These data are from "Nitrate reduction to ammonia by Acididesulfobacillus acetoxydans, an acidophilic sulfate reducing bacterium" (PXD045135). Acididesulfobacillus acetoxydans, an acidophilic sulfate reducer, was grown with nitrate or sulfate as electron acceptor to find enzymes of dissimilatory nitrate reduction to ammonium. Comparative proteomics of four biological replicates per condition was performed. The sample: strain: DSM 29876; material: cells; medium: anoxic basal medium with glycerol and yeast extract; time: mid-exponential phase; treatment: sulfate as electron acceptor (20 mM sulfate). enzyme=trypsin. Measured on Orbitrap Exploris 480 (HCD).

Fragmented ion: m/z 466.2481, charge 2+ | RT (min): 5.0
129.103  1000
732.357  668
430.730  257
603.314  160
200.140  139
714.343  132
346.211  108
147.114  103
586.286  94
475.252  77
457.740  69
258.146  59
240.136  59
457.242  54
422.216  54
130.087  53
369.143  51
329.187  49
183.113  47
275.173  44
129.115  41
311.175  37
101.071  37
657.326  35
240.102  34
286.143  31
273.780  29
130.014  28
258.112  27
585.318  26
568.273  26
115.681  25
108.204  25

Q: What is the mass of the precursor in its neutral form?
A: Computed: 930.482 Da. Method: (m/z − 1.00728) × 2.

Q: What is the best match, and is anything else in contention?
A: AKEQEAQK - 0.99

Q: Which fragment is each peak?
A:
- y1-H2O, 129.103
- y6, 732.357
- y7 2+, 430.730
- y5, 603.314
- b2, 200.140
- y6-H2O, 714.343
- y3, 346.211
- y1, 147.114
- b5, 586.286
- y4, 475.252
- precursor-NH3 2+, 457.740
- y2-NH3, 258.146
- b4, 457.242
- y7-NH3 2+, 422.216
- y1-NH3, 130.087
- b3, 329.187
- b2-NH3, 183.113
- y2, 275.173
- b3-H2O, 311.175
- imm. Q, 101.071
- b6, 657.326
- int EQ, 258.112
- b5-H2O, 568.273

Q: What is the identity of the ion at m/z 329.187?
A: Assignment for m/z 329.187: b3, i.e. the first 3 residues (AKE), charge 1+.

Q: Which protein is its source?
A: CRISPR-associated protein TM1802 (DEACI_0127, A0A8S0Y048), residues 680 to 687.

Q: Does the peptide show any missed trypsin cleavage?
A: The chain stayed uncut after K2, which makes 1.

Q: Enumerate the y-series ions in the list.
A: y1, y2, y3, y4, y5, y6 and y7.